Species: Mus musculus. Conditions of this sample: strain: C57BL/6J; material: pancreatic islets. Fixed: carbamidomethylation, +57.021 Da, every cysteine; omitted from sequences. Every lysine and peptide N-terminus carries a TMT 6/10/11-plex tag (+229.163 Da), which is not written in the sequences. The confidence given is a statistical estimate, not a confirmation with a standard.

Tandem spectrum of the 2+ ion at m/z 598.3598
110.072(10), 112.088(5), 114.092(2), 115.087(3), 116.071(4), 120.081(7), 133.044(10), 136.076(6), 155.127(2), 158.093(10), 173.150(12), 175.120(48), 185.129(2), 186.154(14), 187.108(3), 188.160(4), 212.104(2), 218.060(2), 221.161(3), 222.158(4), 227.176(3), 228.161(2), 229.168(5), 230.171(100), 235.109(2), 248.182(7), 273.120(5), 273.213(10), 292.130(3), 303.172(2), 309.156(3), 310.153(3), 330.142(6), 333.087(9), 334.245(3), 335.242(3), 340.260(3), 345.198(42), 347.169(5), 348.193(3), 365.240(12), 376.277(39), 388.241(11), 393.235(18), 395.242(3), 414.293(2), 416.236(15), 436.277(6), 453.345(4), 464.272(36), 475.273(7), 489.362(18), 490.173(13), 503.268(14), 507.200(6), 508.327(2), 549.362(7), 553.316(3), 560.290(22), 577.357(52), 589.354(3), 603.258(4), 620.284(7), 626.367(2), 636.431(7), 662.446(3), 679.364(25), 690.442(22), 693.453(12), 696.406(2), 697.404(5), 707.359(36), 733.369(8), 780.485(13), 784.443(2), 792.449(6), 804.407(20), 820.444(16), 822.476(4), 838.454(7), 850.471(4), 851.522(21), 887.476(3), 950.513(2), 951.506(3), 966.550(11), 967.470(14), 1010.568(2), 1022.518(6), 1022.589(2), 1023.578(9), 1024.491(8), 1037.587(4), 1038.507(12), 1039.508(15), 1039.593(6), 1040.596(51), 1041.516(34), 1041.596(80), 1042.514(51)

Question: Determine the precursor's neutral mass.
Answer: The value is 1194.705 Da, the product of (m/z − 1.00728) and 2.

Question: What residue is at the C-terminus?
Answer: Lysine, written K.

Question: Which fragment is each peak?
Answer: {"whole tag": 230.171, "b1+": 345.198, "y1+": 376.277, "b5+": 707.359, "a5+": 679.364, "b4+": 560.290, "y6+": 851.522, "y2+": 489.362, "b6+": 820.444, "b2+": 416.236, "b3+": 503.268, "y5+": 780.485, "y4+": 693.453, "a2+": 388.241, "F immonium": 120.081, "y3+": 636.431, "a3+": 475.273, "a6+": 792.449, "p-H2O++": 589.354, "internal SGF": 292.130}

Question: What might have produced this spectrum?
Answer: N(deam)ASGFLK
Match confidence: 99%
Lower-ranked matches: none close